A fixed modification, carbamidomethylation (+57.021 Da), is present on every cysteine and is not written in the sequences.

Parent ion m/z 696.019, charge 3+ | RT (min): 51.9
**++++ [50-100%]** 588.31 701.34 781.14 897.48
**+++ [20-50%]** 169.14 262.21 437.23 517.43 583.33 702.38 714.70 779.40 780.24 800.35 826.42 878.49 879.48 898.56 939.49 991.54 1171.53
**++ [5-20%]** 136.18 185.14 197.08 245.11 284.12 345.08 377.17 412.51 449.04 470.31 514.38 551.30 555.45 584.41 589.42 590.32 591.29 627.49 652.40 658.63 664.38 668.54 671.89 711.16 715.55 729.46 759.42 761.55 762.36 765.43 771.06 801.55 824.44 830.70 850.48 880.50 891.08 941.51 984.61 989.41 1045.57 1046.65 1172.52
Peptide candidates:
  IPADWIQDYSPVLAMNPR	almost certain, 98%
Mods: none
Molecular formula: C95H144N24O27S
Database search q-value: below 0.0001
Matched peaks:
y4	517.43
y5	588.31
y6	701.34
y7	800.35
y8	897.48
y9	984.61
b5	583.33
b7	824.44
b8	939.49
b10-18	1171.53
Y immonium	136.18
b5 13C	584.41
y5 13C	589.42
y6 13C	702.38
y7 13C	801.55
y8 13C	898.56
b10-18 13C	1172.52

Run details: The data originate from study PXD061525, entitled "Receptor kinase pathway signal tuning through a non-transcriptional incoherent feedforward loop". The sample was prepared from Arabidopsis thaliana. Sample conditions: treatment: CLE45 peptide; material: roots; dose: 20 nM; time: 3 h treatment; extract: anti-GFP immunoprecipitate, gel lane 15-250 kDa. The peptides result from digestion with trypsin. The instrument was Orbitrap Fusion. Fragment m/z values are accurate only to about 0.5.